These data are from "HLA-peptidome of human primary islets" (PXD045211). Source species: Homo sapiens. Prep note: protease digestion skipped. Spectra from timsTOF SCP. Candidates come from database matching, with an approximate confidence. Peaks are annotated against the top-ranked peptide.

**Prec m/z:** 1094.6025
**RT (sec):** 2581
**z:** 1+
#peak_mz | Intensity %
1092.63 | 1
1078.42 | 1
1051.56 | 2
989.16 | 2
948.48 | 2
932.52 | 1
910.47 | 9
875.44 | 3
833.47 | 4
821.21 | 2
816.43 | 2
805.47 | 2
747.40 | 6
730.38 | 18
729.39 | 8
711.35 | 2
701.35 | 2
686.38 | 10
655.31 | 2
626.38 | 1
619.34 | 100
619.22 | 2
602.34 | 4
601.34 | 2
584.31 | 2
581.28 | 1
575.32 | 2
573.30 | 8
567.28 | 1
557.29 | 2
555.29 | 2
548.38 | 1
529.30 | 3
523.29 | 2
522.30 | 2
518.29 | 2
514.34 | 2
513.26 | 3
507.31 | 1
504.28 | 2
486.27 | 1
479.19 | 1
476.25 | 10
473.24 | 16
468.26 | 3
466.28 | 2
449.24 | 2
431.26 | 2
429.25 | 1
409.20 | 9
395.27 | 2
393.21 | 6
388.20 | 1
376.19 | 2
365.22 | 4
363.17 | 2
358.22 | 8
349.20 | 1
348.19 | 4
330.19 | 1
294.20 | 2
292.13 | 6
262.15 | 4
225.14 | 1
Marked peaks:
y2 +DK 262.15
y3 +F 409.20
y4 +L 522.30
y5 +P 619.34
y6 +Q 747.40
y7 +Y 910.47
b3 +ALY 348.19
b4 +Q 476.25
b5 +P 573.30
b6 +L 686.38
b7 +F 833.47
b8 +D 948.48
y4-H2O 504.28
y5-H2O 601.34
y5-NH3 602.34
y6-H2O 729.39
y6-NH3 730.38
b5-H2O 555.29
b7-NH3 816.43
a7 805.47
int YQ 292.13
int PLF 358.22
int LFD 376.19
int PLFD 473.24
int QPLF 486.27
b3+i 349.20
ID: ALYQPLFDK
Confidence: secure, 99%
Modifications: none; Elemental formula: C53H79N11O14; Monoisotopic mass: 1093.5808 Da; Precursor error: +13.2 ppm; Share of listed intensity explained: 76%; Source protein: Nucleosome assembly protein 1-like 4 (NAP1L4, Q99733); Protein positions: 97-105; Species: Homo sapiens; Measured neutral mass: 1093.595 Da; Stretches of unproven order: A1-L2